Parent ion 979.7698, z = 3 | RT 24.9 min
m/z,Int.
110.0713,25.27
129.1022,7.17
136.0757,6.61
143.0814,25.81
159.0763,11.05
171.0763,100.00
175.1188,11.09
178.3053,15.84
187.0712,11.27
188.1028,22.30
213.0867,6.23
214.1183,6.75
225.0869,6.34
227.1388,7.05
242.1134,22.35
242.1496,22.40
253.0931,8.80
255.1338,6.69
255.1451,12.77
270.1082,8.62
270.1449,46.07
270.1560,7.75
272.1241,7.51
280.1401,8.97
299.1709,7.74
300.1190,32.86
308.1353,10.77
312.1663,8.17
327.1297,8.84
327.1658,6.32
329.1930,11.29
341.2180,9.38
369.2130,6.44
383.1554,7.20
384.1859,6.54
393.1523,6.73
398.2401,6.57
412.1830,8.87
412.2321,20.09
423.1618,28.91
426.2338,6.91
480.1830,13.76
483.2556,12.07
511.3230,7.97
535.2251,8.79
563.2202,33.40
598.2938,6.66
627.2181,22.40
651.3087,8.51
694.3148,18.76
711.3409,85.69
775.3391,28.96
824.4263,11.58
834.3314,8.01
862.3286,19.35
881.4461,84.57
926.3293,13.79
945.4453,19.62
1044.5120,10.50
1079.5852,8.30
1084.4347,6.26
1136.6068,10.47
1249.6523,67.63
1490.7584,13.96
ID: GETGLP(+15.99)GHDGM(+15.99)P(+15.99)GEP(+15.99)GAP(+15.99)GVVGLP(+15.99)GEM(+15.99)GPR
ID confidence: about even
Peaks accounted for:
110.0713,imm H
159.0763,a2
175.1188,y1
187.0712,b2
255.1451,y2-NH3
270.1082,b3-H2O
312.1663,y3-NH3
327.1297,b4-H2O
329.1930,y3
412.2321,y4-CH4SO
598.2938,y6-CH4SO
711.3409,y7-CH4SO
775.3391,y7
824.4263,y8-CH4SO
881.4461,y9-CH4SO
945.4453,y9
1044.5120,y10
1079.5852,y11-CH4SO
1084.4347,b11
1136.6068,y12-CH4SO
1249.6523,y13-CH4SO
1490.7584,y16-CH4SO

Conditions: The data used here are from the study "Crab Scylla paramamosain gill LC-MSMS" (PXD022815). Species sampled: Scylla paramamosain. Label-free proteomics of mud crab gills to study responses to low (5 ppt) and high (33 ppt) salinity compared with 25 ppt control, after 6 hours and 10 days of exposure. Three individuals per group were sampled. Proteins were subjected to digestion with trypsin. MS/MS on Orbitrap Fusion Lumos, fragmentation by HCD.